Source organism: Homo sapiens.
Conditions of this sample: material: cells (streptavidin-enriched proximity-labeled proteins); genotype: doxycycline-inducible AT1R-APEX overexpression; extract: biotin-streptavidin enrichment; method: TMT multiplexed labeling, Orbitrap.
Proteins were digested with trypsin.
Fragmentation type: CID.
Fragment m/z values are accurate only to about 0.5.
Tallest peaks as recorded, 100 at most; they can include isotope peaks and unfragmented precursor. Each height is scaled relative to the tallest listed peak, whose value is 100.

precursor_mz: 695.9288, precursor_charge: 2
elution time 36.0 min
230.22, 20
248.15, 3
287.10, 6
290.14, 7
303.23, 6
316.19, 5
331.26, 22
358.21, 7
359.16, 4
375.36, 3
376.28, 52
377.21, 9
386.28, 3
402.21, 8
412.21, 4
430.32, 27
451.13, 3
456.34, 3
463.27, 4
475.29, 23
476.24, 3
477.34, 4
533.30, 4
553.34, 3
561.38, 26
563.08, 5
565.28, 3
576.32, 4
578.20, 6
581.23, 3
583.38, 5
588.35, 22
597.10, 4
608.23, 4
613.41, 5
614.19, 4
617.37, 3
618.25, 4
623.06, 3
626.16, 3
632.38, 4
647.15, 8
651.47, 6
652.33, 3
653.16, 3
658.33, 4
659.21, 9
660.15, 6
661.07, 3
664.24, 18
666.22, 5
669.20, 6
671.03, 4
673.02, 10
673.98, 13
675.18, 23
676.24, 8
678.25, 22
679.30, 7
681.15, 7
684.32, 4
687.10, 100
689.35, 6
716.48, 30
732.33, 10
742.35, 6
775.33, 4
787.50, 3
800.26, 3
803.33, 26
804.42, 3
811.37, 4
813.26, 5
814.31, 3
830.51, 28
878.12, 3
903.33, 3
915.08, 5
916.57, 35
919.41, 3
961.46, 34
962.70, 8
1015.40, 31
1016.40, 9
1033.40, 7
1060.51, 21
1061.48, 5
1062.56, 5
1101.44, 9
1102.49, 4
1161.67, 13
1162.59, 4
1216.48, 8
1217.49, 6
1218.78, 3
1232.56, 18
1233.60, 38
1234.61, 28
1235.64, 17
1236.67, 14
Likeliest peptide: [TMT6plex]-TVMNGALVK[TMT6plex], probability 0.99
PTMs: a TMT 6/10/11-plex tag on the N-terminus and a TMT 6/10/11-plex tag on K9
Molecular formula: C56[13C]8H113N13[15N]2O16S
Error: +0.8 ppm
Share of listed intensity explained: 55%
Protein: Sodium- and chloride-dependent taurine transporter (SLC6A6, P31641)
Location: 602-610
Precursor neutral mass: 1389.843 Da
Order not shown by the fragments: none
Assigned peaks:
* 303.23 = a1
* 331.26 = b1
* 358.21 = y1-H2O
* 376.28 = y1
* 377.21 = y1 M+1
* 402.21 = a2
* 412.21 = b2-H2O
* 430.32 = b2
* 475.29 = y2
* 476.24 = y2 M+1
* 533.30 = a3
* 561.38 = b3
* 588.35 = y3
* 658.33 = b4-NH3
* 659.21 = y4
* 675.18 = b4
* 676.24 = b4 M+1
* 687.10 = prec-H2O²⁺
* 716.48 = y5
* 732.33 = b5
* 803.33 = b6
* 804.42 = b6 M+1
* 830.51 = y6
* 916.57 = b7
* 961.46 = y7
* 1015.40 = b8
* 1016.40 = b8 M+1
* 1060.51 = y8
* 1061.48 = y8 M+1